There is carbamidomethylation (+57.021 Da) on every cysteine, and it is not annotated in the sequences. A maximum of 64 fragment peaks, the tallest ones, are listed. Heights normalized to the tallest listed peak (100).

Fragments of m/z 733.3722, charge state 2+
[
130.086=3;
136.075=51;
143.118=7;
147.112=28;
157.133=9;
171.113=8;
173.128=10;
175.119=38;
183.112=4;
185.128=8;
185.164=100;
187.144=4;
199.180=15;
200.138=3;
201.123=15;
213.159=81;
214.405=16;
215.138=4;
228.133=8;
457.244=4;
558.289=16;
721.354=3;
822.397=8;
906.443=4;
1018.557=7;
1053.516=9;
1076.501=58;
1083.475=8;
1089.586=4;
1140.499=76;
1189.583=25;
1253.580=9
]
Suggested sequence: VLIGGGM(+15.99)TYTFYK (secure, 99%)
Molecular formula: C69H104N14O19S | Monoisotopic mass: 1464.7323 Da | Precursor mass error: -1.7 ppm | Explained intensity: 77% | Precursor neutral mass: 1464.730 Da | Stretches of unproven order: V1-L2, G5-M7, F11-Y12
Peak assignments:
[
130.086=3 "y1-NH3";
136.075=51 "imm(Y)";
143.118=7 "internal IG-CO";
147.112=28 "y1";
157.133=9 "?";
171.113=8 "internal IG";
173.128=10 "?";
175.119=38 "?";
183.112=4 "?";
185.128=8 "?";
185.164=100 "a2";
187.144=4 "?";
199.180=15 "?";
200.138=3 "?";
201.123=15 "?";
213.159=81 "b2";
214.405=16 "?";
215.138=4 "?";
228.133=8 "internal IGG";
457.244=4 "y3";
558.289=16 "y4";
721.354=3 "y5";
822.397=8 "y6";
906.443=4 "?";
1018.557=7 "?";
1053.516=9 "?";
1076.501=58 "y10-CH4SO";
1083.475=8 "y9";
1089.586=4 "?";
1140.499=76 "y10";
1189.583=25 "y11-CH4SO";
1253.580=9 "y11"
]

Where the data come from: Digestion of the proteins employed trypsin. Instrument used: Q Exactive.